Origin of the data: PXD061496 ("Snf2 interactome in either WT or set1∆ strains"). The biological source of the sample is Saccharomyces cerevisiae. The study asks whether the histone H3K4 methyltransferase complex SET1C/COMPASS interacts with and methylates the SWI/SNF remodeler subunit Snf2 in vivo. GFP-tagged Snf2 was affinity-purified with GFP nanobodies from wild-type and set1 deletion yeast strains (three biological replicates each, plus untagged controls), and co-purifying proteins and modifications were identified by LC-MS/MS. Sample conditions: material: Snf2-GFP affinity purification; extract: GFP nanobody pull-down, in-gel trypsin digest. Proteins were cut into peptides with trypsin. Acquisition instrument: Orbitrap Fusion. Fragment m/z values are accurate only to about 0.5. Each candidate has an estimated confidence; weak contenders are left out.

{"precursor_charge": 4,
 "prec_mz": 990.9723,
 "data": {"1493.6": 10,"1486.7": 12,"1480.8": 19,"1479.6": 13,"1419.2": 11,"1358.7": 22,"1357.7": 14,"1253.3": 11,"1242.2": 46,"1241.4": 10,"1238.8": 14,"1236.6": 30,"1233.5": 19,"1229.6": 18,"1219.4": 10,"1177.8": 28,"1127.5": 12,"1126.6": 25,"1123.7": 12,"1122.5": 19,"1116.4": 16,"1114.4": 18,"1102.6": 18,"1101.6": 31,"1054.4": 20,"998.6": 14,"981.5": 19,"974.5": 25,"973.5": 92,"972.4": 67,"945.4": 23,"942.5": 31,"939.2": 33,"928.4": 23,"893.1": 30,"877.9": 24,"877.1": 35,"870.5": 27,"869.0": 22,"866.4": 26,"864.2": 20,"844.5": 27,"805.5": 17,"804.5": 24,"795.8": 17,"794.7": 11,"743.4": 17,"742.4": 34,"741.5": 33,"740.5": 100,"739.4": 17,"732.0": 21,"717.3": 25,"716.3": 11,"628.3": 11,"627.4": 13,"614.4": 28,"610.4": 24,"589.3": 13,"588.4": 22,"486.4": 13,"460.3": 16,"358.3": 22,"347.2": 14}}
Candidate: FQALQQQQQ[+0.9840]QQQNQQQQNQQPQQQQQQQQNPK (35%); or FQALQQQQ[+0.9840]QQQQNQQQQNQQPQQQQQQQQNPK (30%); or FQALQQQ[+0.9840]QQQQQNQQQQNQQPQQQQQQQQNPK (10%); or FQALQQQQQQ[+0.9840]QQNQQQQNQQPQQQQQQQQNPK (10%)
The peaks do not settle the modification site.
Protein: SWI/SNF chromatin-remodeling complex subunit SWI1 (SWI1, P09547); Location: 344-375; Species: Saccharomyces cerevisiae; Neutral mass: 3959.860 Da
Peak assignments for the leading candidate:
mz,ion
347.2,b3
358.3,y3
460.3,b4
486.4,y4
588.4,b5
614.4,y5
716.3,b6
740.5,y12++
742.4,y6
743.4,y6 M+1
804.5,y13++
844.5,b7
870.5,y7
972.4,b8
981.5,y8-NH3
998.6,y8
1101.6,b9
1102.6,b9 M+1
1126.6,y9
1127.5,y9 M+1
1177.8,b19++
1229.6,b10
1236.6,y10-H2O
1238.8,y20++
1357.7,b11
1479.6,y12